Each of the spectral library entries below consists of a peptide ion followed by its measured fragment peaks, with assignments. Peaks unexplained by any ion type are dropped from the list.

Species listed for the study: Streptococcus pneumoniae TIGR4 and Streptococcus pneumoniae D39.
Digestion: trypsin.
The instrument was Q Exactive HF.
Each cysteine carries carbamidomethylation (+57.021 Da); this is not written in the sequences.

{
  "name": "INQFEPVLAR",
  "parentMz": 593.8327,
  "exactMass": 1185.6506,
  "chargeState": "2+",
  "peakList": [[86.097, 100, "imm. L/I"], [101.072, 16, "imm. Q"], [175.120, 17, "y(1)"], [211.108, 12, "b(2)-NH3"], [228.134, 19, "b(2)"], [229.126, 9, "y(2)-NH3"], [243.109, 10, "int(NQ)"], [278.186, 12, "y(5)^2"], [555.360, 86, "y(5)"], [684.393, 24, "y(6)"], [831.461, 37, "y(7)"]]
}
Confidence in the match: near certain